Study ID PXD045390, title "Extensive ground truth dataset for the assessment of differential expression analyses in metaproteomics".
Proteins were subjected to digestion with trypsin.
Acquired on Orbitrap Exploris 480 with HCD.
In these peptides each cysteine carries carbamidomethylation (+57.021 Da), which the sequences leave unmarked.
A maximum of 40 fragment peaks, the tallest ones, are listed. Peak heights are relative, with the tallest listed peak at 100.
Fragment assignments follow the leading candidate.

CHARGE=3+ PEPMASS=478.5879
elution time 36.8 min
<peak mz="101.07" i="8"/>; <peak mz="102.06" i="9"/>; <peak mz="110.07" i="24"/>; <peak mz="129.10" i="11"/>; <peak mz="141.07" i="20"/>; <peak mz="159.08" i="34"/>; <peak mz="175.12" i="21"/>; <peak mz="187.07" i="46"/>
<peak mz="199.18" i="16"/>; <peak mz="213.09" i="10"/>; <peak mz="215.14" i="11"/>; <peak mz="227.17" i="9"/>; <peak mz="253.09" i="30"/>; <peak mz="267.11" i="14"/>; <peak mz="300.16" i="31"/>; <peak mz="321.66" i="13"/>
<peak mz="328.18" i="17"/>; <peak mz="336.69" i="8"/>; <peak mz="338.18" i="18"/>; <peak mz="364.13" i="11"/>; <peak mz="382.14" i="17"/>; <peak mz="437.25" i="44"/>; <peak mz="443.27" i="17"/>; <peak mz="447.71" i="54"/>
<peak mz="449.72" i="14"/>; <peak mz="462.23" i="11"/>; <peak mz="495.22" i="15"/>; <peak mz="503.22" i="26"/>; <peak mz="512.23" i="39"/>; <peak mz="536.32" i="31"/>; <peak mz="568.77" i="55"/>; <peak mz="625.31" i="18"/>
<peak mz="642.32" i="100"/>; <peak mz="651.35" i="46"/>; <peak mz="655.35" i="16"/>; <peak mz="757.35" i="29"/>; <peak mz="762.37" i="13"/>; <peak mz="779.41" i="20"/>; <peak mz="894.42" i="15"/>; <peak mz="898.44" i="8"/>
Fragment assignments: y1 +R at 175.12, y2 +Y at 338.18, y3 +V at 437.25, y4 +V at 536.32, y5 +D at 651.35, y6 +Q at 779.41, y7 +D at 894.42, b4 at 443.27, b6 +PD at 655.35, b6^2+ at 328.18, b8 +QD at 898.44, b8^2+ at 449.72, y6-17 at 762.37, Q immonium at 101.07
Best candidate: RKGTPDQDVVYR (prob. 99%)
Molecular formula: C61H100N20O20 | Mass error: -0.3 ppm | Backbone bonds with an ion: 8 of 11 | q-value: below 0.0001 | Measured neutral mass: 1432.742 Da | Order not fixed by the main ion series: R1-T4